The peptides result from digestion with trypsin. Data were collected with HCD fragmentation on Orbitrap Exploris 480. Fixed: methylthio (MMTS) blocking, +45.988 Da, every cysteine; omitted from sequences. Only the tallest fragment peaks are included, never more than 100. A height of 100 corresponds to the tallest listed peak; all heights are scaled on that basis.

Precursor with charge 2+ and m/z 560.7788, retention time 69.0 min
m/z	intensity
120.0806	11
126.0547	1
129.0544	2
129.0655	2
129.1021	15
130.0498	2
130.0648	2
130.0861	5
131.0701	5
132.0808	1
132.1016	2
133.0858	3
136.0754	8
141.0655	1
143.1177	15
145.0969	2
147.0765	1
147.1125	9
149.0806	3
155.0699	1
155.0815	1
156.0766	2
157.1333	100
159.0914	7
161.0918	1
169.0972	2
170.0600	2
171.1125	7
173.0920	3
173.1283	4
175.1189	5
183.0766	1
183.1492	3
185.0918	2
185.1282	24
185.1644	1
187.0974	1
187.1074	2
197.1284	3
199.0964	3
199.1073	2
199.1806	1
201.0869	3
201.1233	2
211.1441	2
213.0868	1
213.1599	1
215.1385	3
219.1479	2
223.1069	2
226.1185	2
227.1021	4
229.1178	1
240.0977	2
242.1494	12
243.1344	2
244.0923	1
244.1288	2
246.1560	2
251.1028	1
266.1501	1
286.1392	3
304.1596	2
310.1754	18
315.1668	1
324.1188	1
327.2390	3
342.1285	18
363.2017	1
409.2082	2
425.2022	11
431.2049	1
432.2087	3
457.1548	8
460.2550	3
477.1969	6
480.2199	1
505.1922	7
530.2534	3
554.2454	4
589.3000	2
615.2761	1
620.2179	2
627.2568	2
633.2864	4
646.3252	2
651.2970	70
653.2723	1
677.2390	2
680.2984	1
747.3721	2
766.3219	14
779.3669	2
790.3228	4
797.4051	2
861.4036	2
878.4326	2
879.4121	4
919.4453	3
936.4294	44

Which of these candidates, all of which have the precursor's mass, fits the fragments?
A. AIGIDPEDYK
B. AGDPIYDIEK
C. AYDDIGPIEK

Select A (AIGIDPEDYK). Totals of matched b and y ions: 10 for A, 3 for B and 1 for C.

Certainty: high, 99%
Ions assigned: 129.1021 (y1-18), 130.0861 (y1-17), 136.0754 (immonium Y), 143.1177 (IG-28 internal), 147.1125 (y1), 157.1333 (a2), 171.1125 (IG internal), 185.0918 (DP-28 internal), 185.1282 (b2), 199.1073 (PE-28 internal), 201.1233 (ID-28 internal), 213.0868 (DP internal), 227.1021 (PE internal), 229.1178 (ID internal), 242.1494 (b3), 286.1392 (GID internal), 310.1754 (y2), 324.1188 (DPE-18 internal), 342.1285 (DPE internal), 425.2022 (y3), 431.2049 (y7-18^2), 457.1548 (DPED internal), 505.1922 (PEDY internal), 554.2454 (y4), 633.2864 (y5-18), 651.2970 (y5), 766.3219 (y6), 861.4036 (y7-18), 879.4121 (y7), 936.4294 (y8)